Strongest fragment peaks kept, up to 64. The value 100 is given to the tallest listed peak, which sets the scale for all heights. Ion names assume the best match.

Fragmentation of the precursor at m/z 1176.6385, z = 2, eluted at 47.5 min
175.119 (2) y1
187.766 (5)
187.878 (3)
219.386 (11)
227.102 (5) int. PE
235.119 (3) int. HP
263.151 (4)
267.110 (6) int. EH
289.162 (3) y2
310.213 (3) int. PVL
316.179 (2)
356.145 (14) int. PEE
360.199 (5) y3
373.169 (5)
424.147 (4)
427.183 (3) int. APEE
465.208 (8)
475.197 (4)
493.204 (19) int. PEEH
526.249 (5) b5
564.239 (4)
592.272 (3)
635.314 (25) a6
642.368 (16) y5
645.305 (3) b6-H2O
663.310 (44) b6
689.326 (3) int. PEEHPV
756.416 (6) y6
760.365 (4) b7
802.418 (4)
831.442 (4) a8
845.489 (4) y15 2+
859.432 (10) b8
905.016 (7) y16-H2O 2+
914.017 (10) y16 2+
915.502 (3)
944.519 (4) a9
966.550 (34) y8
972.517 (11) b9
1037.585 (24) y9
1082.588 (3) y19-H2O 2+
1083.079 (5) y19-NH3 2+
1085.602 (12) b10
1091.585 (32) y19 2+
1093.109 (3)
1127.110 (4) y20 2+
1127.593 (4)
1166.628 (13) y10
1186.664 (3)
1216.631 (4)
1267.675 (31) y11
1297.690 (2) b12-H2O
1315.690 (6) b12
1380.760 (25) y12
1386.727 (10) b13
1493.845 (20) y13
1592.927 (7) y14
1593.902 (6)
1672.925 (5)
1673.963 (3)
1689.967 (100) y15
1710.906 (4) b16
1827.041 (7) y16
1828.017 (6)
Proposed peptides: {"VAPEEHPVLLTEAPLNPK[+57.0215]ANR": "moderate"}
Observed mass: 2351.262 Da

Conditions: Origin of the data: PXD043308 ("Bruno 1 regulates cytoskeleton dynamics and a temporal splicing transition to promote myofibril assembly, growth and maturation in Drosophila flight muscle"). Sample source (organism): Drosophila melanogaster. Conditions of this sample: material: flight muscle. Digestion of the proteins employed trypsin. The mass spectrometer used was Q Exactive HF, with HCD as the fragmentation method.